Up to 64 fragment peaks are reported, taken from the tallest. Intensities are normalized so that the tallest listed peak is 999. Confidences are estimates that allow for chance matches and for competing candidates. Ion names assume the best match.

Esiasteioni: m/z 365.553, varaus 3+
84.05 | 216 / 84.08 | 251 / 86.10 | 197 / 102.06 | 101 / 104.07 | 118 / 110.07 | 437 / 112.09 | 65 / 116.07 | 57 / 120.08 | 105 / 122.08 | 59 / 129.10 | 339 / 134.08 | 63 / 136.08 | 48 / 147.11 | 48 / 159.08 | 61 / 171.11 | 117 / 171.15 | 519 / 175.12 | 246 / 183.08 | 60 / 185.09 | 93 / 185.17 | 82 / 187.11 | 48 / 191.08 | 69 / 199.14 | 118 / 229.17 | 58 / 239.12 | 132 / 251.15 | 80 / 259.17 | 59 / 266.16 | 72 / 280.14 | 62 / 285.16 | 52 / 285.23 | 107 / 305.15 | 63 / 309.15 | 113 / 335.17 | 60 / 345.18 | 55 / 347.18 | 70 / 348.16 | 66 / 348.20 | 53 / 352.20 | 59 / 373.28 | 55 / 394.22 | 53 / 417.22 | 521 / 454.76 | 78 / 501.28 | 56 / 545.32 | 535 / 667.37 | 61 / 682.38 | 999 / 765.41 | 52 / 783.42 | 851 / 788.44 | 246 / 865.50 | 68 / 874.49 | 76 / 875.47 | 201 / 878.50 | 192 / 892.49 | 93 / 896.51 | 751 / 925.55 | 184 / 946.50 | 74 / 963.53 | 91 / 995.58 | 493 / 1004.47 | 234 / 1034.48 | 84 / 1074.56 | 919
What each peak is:
y1 +R: 175.12
y4 +GGQ: 417.22
y5 +K: 545.32
y6 +H: 682.38
y7 +T: 783.42
y8 +I: 896.51
y9 +V: 995.58
b2 +VV: 199.14
y7-18: 765.41
y8-18: 878.50
a2: 171.15
TH internal: 239.12
HK internal: 266.16
ITH internal: 352.20
immonium Q-17: 84.05
immonium K-17: 84.08
immonium L/I: 86.10
immonium H: 110.07
immonium R-17: 112.09
Top candidate: VVITHKGGQR
Match confidence: 0.99
PTMs: none | Molecular formula: C47H83N17O13 | Calculated monoisotopic mass: 1093.6356 Da | Share of listed intensity explained: 58% | Bond coverage: 7 of 9 | From protein: Transformation/transcription domain-associated protein (TRRAP, Q9Y4A5) | Location: 1478-1487 | Protein's organism: Homo sapiens

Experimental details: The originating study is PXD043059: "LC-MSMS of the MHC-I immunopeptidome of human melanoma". Sample species: Homo sapiens. No protease digestion was performed before the peptides were measured. Mass spectrometer used: orbitrap.